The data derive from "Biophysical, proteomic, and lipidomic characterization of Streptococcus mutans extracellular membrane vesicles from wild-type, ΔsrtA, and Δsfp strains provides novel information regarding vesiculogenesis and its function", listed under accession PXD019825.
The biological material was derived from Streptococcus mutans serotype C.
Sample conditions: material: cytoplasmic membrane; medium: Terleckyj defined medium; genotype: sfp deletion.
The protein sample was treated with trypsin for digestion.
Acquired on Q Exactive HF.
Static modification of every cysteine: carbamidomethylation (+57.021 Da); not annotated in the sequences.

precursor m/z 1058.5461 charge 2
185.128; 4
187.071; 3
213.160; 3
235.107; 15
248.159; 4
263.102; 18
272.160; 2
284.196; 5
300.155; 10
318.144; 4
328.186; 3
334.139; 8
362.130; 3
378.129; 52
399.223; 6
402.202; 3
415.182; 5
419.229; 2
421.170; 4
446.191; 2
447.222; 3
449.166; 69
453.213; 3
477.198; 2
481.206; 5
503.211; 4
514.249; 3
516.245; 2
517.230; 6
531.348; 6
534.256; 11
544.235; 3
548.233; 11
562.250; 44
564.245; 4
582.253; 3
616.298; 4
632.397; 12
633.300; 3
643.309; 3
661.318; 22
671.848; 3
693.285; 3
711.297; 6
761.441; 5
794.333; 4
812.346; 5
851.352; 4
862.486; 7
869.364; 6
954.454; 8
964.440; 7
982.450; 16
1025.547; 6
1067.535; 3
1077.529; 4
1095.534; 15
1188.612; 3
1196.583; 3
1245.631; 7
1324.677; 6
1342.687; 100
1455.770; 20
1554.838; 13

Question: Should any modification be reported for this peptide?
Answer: No, nothing to report.

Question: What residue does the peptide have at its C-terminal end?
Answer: Lysine (K).

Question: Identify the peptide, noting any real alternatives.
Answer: {"DFDAIVIPGYYTETGLITK": "very strong"}

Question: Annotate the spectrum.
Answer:
  185.128 internal AI
  187.071 internal DA
  213.160 internal IV
  235.107 a2
  248.159 y2
  263.102 b2
  272.160 internal TGL
  284.196 internal AIV
  300.155 internal DAI
  318.144 internal PGY
  334.139 internal FDA
  378.129 b3
  399.223 internal DAIV
  421.170 a4
  447.222 internal FDAI
  449.166 b4
  481.206 internal PGYY
  531.348 y5
  534.256 a5
  544.235 b5-H2O
  562.250 b5
  582.253 internal PGYYT
  632.397 y6
  643.309 b6-H2O
  661.318 b6
  671.848 y12++
  711.297 internal PGYYTE
  761.441 y7
  862.486 y8
  1025.547 y9
  1188.612 y10
  1245.631 y11
  1324.677 y12-H2O
  1342.687 y12
  1455.770 y13
  1554.838 y14

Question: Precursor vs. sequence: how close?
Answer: The mass error is 0.0 ppm, as the calculated m/z is 1058.5461.